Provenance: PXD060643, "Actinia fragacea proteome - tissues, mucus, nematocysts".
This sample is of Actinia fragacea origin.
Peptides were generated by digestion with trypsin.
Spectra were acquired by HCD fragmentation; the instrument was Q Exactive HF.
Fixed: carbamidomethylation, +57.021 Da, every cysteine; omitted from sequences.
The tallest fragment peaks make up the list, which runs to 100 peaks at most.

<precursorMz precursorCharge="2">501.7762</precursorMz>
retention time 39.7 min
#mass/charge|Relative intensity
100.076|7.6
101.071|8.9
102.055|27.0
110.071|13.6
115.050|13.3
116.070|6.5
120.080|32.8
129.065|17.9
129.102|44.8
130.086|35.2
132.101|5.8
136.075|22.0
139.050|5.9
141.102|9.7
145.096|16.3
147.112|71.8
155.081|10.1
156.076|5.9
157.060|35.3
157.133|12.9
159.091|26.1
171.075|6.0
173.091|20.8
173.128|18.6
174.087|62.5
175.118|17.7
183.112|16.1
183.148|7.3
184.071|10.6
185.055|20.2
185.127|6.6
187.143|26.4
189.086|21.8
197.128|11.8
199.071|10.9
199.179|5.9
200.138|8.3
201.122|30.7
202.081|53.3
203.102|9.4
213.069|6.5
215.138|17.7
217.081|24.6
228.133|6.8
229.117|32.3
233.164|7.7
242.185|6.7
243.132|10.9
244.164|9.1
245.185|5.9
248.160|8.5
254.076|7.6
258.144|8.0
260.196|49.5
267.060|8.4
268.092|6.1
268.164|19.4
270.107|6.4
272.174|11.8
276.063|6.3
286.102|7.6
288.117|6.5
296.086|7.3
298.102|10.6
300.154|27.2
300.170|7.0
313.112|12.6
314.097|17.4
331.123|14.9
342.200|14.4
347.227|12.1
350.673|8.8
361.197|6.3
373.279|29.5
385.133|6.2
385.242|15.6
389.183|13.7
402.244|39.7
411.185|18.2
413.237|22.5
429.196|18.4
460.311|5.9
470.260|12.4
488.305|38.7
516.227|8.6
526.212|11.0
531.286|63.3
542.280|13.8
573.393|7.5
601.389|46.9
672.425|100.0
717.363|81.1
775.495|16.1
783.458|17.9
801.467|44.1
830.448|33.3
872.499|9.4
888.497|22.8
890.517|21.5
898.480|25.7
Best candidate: NSEALDILK
Assignment confidence: firm, 99%
PTMs: none; Formula: C43H75N11O16; Calculated mass: 1001.5393 Da; Error: -1.5 ppm; Share of listed intensity explained: 42%; Bonds covered: 8 of 8; From protein: Trifunctional enzyme subunit alpha, mitochondrial (LOC116304116, A0A6P8ITU5); Neutral mass: 1001.538 Da
Fragment assignments: [(102.055, "imm E"), (129.102, "y(1)-H2O"), (130.086, "y(1)-NH3"), (147.112, "y(1)"), (174.087, "a(2)"), (184.071, "b(2)-H2O"), (185.055, "b(2)-NH3"), (202.081, "b(2)"), (242.185, "y(2)-H2O"), (260.196, "y(2)"), (270.107, "internal SEA-H2O"), (288.117, "internal SEA"), (300.154, "internal ALD"), (313.112, "b(3)-H2O"), (314.097, "b(3)-NH3"), (331.123, "b(3)"), (342.200, "internal LDI"), (373.279, "y(3)"), (385.133, "b(4)-NH3"), (413.237, "internal ALDI"), (429.196, "internal EALD"), (488.305, "y(4)"), (601.389, "y(5)"), (672.425, "y(6)"), (783.458, "y(7)-H2O"), (801.467, "y(7)"), (888.497, "y(8)")]